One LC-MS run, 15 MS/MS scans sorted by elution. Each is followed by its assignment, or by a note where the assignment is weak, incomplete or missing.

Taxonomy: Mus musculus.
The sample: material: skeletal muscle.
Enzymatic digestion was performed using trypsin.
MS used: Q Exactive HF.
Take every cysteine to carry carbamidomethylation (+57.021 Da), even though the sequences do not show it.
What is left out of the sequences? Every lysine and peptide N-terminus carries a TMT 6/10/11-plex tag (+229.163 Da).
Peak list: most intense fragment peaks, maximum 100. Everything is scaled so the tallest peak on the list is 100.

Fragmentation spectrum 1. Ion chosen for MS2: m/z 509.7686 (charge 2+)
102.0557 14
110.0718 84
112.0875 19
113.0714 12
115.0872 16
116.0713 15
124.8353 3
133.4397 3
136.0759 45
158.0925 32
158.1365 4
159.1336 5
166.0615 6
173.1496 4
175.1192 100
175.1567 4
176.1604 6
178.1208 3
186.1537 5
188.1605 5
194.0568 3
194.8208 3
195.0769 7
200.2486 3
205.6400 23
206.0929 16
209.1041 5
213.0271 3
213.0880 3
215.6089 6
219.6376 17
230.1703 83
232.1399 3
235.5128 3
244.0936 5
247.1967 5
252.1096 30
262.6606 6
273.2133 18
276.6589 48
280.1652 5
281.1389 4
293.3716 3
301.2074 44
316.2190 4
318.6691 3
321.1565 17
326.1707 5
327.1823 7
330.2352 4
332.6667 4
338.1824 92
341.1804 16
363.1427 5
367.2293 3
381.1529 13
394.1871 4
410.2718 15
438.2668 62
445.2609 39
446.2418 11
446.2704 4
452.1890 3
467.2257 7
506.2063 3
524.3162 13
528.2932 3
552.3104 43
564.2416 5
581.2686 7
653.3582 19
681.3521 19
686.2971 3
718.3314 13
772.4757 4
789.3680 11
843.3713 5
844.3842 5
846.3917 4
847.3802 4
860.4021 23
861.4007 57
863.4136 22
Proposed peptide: unknown

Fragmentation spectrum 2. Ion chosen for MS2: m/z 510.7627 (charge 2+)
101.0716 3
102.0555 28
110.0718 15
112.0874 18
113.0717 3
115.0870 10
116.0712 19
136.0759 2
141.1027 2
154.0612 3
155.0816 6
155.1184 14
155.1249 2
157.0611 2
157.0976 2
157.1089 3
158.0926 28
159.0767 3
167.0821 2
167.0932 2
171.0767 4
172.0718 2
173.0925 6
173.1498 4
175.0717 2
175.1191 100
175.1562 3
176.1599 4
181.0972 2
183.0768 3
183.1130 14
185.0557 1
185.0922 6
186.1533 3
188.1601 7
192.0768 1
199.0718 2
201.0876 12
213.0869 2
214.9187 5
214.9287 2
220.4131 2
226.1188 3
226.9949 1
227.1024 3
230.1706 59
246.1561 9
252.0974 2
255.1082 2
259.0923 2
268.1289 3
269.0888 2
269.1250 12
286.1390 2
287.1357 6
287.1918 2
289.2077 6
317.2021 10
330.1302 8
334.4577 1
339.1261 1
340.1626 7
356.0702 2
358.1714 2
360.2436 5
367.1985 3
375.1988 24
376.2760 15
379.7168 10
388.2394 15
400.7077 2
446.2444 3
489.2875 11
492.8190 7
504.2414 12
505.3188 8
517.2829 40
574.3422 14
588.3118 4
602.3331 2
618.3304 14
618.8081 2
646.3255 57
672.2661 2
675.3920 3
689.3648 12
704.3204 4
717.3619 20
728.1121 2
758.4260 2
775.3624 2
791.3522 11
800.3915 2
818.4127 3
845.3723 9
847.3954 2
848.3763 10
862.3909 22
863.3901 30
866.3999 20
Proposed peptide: SAEEAER
Confidence: fair, 70%
Assigned peaks:
m/z 102.0555: Imm-E
m/z 112.0874: Imm-R-NH3
m/z 157.1089: y(1)-H2O
m/z 158.0926: y(1)-NH3
m/z 175.1191: y(1)
m/z 230.1706: intact tag
m/z 287.1357: y(2)-NH3
m/z 289.2077: a(1)
m/z 317.2021: b(1)
m/z 330.1302: internal AEE
m/z 358.1714: y(3)-NH3
m/z 360.2436: a(2)
m/z 375.1988: y(3)
m/z 388.2394: b(2)
m/z 489.2875: a(3)
m/z 504.2414: y(4)
m/z 517.2829: b(3)
m/z 618.3304: a(4)
m/z 646.3255: b(4)
m/z 689.3648: a(5)
m/z 704.3204: y(6)
m/z 717.3619: b(5)

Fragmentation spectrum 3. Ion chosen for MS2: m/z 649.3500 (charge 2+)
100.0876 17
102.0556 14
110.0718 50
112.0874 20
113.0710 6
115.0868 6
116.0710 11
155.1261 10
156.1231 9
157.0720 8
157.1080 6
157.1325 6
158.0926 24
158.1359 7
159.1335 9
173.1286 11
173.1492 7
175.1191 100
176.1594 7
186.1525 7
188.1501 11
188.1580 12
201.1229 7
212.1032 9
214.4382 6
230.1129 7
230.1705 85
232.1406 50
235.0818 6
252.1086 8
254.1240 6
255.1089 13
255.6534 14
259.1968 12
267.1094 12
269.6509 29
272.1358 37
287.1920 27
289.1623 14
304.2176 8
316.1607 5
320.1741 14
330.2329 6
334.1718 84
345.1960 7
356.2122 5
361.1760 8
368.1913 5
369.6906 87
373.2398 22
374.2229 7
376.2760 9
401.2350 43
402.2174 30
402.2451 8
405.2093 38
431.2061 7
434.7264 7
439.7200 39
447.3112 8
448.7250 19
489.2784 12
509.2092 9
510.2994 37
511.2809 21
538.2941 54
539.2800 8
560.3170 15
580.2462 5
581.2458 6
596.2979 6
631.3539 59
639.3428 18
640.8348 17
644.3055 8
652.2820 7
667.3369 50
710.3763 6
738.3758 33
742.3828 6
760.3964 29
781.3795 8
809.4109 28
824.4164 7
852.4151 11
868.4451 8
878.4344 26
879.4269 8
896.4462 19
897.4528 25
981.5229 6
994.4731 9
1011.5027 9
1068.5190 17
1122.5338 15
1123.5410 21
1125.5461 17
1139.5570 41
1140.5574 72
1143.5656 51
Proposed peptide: unknown

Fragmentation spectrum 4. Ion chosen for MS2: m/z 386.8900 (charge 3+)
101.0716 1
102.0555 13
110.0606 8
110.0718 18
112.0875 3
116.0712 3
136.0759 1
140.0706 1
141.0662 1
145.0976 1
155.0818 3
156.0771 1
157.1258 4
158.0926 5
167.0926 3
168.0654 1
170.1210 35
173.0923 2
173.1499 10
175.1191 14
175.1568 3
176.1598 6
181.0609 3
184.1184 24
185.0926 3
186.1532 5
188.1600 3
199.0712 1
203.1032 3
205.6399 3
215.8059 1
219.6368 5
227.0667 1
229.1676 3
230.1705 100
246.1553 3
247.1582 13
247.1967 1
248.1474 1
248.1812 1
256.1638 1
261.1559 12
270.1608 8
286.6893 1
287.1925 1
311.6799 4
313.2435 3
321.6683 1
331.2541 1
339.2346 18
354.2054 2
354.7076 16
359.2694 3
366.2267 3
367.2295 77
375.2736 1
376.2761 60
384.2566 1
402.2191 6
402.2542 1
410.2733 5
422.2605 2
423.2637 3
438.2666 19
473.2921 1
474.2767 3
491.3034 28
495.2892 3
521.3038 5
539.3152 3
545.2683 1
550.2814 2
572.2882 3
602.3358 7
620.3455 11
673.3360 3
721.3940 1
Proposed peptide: no reliable match

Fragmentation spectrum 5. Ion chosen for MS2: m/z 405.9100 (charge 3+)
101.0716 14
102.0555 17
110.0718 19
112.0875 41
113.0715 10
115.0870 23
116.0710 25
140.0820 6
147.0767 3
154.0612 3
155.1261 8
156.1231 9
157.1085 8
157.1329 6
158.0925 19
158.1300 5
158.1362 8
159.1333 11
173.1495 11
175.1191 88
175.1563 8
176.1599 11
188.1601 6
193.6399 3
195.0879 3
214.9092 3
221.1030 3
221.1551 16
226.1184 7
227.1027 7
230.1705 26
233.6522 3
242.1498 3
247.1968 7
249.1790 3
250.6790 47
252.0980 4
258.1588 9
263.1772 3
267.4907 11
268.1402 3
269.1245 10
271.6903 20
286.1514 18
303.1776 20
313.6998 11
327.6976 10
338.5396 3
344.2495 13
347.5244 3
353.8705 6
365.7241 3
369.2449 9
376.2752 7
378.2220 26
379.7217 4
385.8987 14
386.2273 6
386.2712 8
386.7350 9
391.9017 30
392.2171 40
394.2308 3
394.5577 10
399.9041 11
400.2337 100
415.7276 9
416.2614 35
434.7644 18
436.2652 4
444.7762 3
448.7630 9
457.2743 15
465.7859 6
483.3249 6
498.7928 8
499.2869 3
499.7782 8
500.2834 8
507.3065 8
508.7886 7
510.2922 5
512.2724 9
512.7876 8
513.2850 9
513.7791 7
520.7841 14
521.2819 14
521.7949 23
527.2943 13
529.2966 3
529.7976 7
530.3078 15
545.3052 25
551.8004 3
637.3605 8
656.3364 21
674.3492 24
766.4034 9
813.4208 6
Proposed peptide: RREELQR
Confidence: tentative, 50%
Close rivals: RRLEEQR [tentative, 45%]
The fragments do not clearly separate these candidates.
Assigned peaks (first sequence):
m/z 101.0716: Imm-Q
m/z 102.0555: Imm-E
m/z 112.0875: Imm-R-NH3
m/z 157.1085: y(1)-H2O
m/z 158.0925: y(1)-NH3
m/z 175.1191: y(1)
m/z 193.6399: b(1)++
m/z 230.1705: intact tag
m/z 263.1772: b(2)-NH3++
m/z 271.6903: b(2)++
m/z 286.1514: y(2)-NH3
m/z 303.1776: y(2)
m/z 327.6976: b(3)-NH3++
m/z 386.2712: b(1)
m/z 392.2171: b(4)-NH3++
m/z 399.9041: prec-H2O+++
m/z 400.2337: prec-NH3+++
m/z 415.7276: y(6)++
m/z 416.2614: y(3)
m/z 448.7630: b(5)-NH3++
m/z 457.2743: b(5)++
m/z 512.7876: b(6)-NH3++
m/z 513.2850: b(6)-NH3++ isotope
m/z 527.2943: y(4)-H2O
m/z 545.3052: y(4)
m/z 656.3364: y(5)-H2O
m/z 674.3492: y(5)
m/z 813.4208: y(6)-NH3

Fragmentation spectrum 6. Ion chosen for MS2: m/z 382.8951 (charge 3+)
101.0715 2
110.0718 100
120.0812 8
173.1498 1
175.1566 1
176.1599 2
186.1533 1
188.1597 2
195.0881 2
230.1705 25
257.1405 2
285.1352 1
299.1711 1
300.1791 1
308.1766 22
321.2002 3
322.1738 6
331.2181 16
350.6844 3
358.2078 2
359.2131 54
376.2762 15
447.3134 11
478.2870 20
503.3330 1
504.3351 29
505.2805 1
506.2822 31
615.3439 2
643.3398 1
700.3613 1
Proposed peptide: NNNAGAK
Confidence: speculative, 35%
Close rivals: NGAGNGAK [speculative, 20%]
The fragments do not clearly separate these candidates.
Assigned peaks (first sequence):
m/z 230.1705: intact tag
m/z 376.2762: y(1)
m/z 447.3134: y(2)
m/z 504.3351: y(3)
m/z 615.3439: a(4)
m/z 643.3398: b(4)
m/z 700.3613: b(5)

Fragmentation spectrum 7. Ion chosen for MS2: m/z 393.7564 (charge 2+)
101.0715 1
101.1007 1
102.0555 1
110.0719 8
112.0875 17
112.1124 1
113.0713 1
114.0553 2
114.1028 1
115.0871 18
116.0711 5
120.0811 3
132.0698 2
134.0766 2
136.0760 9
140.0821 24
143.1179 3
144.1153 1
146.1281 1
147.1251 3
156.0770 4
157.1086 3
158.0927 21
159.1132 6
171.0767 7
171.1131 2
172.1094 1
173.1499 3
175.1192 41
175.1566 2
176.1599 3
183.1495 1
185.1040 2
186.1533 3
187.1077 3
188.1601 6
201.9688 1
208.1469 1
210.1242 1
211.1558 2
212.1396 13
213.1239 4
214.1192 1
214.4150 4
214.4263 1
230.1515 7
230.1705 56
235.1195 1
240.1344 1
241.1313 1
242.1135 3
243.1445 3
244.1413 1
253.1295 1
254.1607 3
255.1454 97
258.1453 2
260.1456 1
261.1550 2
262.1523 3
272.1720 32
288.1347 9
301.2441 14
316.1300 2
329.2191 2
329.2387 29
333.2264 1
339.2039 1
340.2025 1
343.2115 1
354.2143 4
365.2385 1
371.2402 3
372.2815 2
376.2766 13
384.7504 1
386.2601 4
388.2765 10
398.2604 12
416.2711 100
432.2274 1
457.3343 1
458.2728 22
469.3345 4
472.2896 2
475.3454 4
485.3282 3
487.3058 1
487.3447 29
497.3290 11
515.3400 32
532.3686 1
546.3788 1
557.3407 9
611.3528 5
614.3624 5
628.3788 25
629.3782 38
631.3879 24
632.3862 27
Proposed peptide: none found

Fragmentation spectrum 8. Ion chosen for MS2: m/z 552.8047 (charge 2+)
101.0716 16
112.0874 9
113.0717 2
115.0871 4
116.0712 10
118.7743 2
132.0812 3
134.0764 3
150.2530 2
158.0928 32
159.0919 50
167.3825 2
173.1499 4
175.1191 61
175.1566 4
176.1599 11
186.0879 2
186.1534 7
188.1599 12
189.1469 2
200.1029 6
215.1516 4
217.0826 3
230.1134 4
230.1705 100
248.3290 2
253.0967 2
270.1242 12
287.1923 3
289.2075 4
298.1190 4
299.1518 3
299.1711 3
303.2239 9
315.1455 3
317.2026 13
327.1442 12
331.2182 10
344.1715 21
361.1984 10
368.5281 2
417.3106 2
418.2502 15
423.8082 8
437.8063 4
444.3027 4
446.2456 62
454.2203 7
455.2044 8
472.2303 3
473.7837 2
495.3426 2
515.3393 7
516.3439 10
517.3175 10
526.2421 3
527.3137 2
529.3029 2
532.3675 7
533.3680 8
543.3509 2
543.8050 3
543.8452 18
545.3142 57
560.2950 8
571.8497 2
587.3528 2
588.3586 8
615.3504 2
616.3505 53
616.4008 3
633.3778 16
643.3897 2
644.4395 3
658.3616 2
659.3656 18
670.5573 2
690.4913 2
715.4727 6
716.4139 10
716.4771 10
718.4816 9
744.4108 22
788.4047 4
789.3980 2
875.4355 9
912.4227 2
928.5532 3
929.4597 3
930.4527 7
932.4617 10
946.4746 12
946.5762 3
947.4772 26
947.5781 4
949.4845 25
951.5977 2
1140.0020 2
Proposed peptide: no confident match

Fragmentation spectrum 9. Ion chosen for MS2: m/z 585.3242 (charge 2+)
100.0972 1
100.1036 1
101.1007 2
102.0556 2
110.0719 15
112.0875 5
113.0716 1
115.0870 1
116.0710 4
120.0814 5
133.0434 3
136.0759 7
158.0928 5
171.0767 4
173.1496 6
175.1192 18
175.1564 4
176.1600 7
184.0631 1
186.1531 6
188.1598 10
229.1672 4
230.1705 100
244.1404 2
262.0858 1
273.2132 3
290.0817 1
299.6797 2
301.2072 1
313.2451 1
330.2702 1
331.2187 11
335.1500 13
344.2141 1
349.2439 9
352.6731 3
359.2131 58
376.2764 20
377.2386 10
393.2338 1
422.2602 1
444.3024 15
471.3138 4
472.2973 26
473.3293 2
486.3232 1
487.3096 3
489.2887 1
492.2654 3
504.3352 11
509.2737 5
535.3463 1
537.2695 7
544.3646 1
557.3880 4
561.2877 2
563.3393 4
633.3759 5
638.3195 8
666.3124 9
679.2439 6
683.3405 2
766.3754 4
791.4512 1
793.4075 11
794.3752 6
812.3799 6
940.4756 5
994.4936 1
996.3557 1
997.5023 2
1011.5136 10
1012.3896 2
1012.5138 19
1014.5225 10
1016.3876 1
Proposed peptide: unidentified

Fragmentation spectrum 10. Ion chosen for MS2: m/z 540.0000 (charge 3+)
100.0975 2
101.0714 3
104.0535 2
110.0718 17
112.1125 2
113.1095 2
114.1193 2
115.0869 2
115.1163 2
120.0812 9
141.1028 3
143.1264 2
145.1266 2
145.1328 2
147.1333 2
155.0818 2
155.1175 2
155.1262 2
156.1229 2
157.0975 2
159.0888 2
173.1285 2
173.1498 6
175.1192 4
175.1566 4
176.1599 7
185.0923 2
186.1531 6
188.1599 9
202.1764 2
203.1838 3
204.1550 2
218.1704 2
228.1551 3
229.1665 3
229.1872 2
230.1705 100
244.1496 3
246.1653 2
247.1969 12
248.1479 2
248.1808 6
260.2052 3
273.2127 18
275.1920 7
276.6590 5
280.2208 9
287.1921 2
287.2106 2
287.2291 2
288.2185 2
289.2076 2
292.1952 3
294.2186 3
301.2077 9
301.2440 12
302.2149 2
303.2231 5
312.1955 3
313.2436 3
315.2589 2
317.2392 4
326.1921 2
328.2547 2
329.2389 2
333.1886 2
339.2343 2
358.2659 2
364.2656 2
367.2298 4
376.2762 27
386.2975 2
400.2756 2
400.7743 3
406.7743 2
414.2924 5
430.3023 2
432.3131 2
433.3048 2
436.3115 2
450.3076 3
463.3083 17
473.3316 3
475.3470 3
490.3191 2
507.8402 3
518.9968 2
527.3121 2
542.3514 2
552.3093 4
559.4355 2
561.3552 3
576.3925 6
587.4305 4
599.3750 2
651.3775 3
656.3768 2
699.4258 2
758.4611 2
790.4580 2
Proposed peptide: unidentified

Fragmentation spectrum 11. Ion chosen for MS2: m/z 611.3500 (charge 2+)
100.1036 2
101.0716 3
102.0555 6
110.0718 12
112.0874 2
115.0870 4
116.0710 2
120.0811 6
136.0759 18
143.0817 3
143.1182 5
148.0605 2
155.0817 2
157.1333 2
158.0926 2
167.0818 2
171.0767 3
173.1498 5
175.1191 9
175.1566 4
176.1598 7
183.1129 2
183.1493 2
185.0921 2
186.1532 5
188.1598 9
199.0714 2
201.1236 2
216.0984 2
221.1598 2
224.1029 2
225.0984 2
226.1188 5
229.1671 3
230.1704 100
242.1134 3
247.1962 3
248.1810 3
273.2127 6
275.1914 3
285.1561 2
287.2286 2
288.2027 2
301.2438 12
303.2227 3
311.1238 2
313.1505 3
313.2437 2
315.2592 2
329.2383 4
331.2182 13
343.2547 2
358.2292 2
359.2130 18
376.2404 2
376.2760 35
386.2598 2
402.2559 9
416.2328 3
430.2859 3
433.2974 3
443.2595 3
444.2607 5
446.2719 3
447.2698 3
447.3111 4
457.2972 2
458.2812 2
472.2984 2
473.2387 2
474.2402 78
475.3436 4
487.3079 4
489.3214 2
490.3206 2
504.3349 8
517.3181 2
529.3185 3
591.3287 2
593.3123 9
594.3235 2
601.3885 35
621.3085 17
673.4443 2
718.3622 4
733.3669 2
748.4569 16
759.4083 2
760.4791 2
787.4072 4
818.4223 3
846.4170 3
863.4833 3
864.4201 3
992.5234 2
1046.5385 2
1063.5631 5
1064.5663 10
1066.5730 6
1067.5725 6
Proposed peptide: EDVAMAK
Confidence: speculative, 25%
Assigned peaks:
m/z 102.0555: Imm-E
m/z 230.1704: intact tag
m/z 331.2182: a(1)
m/z 359.2130: b(1)
m/z 376.2760: y(1)
m/z 430.2859: y(2)-NH3
m/z 447.3111: y(2)
m/z 474.2402: b(2)
m/z 748.4569: y(5)
m/z 818.4223: a(6)
m/z 846.4170: b(6)
m/z 863.4833: y(6)

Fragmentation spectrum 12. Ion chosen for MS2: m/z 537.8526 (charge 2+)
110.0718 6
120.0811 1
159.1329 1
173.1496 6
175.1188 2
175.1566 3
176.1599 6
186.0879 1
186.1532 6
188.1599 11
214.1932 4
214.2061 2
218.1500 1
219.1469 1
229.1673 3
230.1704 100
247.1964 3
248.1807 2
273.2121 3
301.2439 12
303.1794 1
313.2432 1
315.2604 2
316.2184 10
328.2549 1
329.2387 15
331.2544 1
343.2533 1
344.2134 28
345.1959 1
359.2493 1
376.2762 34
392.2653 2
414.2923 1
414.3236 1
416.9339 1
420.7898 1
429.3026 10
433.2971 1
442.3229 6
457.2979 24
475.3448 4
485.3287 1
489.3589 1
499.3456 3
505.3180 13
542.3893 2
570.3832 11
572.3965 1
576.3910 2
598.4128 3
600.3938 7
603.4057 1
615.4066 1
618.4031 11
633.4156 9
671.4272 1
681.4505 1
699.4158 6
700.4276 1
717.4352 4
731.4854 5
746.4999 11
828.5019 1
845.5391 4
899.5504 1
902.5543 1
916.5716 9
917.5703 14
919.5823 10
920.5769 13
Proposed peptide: no peptide assigned

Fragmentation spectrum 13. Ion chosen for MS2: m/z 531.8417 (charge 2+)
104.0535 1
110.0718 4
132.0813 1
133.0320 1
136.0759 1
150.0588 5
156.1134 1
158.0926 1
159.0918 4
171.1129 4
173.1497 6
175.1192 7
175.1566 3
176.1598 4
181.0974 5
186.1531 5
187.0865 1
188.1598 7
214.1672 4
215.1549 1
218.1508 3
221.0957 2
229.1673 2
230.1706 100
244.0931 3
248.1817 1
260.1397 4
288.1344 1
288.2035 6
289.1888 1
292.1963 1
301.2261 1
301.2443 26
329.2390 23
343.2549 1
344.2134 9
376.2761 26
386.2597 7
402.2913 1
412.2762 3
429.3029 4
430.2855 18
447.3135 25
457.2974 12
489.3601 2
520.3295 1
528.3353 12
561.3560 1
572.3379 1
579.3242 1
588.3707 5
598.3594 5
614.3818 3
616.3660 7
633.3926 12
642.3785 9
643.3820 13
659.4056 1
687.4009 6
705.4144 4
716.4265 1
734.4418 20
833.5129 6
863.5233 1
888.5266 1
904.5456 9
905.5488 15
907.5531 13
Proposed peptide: none found

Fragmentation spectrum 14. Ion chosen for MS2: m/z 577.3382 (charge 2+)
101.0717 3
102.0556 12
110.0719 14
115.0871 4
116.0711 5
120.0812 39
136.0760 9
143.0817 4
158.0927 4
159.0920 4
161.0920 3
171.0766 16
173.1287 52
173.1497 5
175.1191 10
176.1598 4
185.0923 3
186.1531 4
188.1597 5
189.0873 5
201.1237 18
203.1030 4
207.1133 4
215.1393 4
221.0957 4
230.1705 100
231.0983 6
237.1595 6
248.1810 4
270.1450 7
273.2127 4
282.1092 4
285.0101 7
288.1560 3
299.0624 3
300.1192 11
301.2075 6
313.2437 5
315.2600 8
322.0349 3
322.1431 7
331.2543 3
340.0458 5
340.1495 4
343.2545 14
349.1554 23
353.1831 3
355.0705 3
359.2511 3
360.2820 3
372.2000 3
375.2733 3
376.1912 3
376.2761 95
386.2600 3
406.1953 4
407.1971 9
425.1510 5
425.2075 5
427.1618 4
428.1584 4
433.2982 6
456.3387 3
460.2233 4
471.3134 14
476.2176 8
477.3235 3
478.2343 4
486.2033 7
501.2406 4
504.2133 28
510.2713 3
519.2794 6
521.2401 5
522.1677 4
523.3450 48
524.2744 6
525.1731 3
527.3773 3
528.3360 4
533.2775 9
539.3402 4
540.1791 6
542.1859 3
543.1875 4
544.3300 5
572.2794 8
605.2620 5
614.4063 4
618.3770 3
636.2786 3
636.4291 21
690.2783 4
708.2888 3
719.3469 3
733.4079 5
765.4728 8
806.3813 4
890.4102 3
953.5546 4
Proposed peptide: unidentified

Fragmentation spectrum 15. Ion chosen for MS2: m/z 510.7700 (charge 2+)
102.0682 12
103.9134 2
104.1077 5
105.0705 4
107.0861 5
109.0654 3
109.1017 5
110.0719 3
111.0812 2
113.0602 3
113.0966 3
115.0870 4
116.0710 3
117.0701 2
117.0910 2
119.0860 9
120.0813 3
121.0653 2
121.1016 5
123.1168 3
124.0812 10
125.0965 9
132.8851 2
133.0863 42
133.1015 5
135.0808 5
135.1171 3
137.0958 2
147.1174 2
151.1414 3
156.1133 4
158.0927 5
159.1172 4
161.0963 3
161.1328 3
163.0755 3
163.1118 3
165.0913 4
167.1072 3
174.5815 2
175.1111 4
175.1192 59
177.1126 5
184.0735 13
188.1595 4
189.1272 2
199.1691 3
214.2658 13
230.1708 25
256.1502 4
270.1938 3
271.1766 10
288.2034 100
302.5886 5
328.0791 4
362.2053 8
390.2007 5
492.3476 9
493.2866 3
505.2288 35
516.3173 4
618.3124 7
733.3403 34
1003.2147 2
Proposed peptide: unknown